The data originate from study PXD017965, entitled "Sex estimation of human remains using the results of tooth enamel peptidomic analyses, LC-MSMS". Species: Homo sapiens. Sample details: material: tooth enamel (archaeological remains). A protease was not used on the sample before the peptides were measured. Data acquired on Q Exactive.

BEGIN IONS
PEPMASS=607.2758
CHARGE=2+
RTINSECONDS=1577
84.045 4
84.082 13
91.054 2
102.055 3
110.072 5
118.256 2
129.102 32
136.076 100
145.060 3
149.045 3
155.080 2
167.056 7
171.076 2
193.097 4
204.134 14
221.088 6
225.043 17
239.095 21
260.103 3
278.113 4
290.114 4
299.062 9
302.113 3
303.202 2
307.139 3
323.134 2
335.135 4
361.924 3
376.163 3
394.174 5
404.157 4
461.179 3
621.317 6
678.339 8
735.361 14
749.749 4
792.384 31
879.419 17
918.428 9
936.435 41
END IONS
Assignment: GGYGSGGGGSSSVKG - confident
PTMs: none | Formula: C48H76N16O21 | Explained intensity: 66% | Bond coverage: 8 of 14 | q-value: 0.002 | From protein: Keratin, type II cytoskeletal 2 epidermal (KRT2, P35908) | Protein positions: 610-624 | Species: Homo sapiens | Measured neutral mass: 1212.537 Da | Stretches of unproven order: G1-Y3, G9-S12, K14-G15
Fragment matches: imm. Y = 136.08, y12 = 936.44, y10 = 792.38, y11 = 879.42, y2 = 204.13, y9 = 735.36, imm. K-NH3 = 84.08, y12-H2O = 918.43, y8 = 678.34, y7 = 621.32, b3 = 278.11, b4 = 335.14, b5-H2O = 404.16, internal GS = 145.06, b6-H2O = 461.18, a4 = 307.14, b3-H2O = 260.10, y3 = 303.20